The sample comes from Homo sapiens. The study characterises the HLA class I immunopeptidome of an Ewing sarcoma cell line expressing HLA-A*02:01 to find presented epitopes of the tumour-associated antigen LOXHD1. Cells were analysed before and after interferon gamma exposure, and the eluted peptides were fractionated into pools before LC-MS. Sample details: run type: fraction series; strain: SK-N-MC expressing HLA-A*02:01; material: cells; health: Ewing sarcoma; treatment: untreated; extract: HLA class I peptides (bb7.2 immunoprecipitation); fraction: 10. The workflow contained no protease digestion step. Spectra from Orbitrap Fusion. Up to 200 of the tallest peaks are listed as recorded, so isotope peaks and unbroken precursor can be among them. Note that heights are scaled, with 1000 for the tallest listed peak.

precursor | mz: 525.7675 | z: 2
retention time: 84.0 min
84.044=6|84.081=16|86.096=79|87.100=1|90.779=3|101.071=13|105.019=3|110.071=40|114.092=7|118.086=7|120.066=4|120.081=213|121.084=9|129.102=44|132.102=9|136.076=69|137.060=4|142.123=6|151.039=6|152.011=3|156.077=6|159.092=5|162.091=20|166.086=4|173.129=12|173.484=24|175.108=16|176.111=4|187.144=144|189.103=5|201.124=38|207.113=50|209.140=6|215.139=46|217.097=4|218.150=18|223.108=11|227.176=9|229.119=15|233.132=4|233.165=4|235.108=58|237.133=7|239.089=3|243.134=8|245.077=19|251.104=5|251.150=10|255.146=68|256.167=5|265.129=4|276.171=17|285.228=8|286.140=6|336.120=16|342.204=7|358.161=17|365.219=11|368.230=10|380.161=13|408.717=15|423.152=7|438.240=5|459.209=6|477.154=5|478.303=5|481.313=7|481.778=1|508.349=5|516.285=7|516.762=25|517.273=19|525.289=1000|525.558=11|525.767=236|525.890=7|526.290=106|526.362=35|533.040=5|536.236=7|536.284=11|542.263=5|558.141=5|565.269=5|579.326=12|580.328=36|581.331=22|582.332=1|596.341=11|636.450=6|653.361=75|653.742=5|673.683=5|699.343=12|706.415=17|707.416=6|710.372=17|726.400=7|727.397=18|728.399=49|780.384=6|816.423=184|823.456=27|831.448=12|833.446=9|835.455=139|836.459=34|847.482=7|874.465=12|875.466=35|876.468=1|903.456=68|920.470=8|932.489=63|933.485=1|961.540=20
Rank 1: FSYGDILHV
Estimated confidence: near certain
Calculated monoisotopic mass: 1049.5182 Da | Mass error: +2.1 ppm | Cleavages seen: 8 of 8 | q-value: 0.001 | Species: Homo sapiens | Neutral mass: 1049.520 Da | Order not fixed by the main ion series: none
Annotation: 86.10 L/I immonium, 87.10 L/I immonium isotope, 110.07 H immonium, 118.09 y1, 120.08 F immonium, 121.08 F immonium isotope, 136.08 Y immonium, 201.12 internal-DI-28, 207.11 a2, 217.10 b2-18, 223.11 internal-SY-28, 227.18 internal-IL, 229.12 internal-DI, 235.11 b2, 237.13 y2-18, 251.10 internal-SY, 251.15 internal-LH, 255.15 y2, 286.14 internal-GDI, 336.12 internal-YGD, 342.20 internal-DIL, 368.23 y3, 380.16 b3-18, 408.72 y7^2, 423.15 internal-SYGD, 481.31 y4, 516.76 prec-18^2, 525.77 prec^2, 596.34 y5, 653.36 y6, 816.42 y7, 903.46 y8
Another precursor seems to contribute: TIEDILFKA (2+, m/z 525.30): 215.14 b2, 218.15 y2, 365.22 y3, 459.21 b4, 478.30 y4, 706.42 y6, 835.46 y7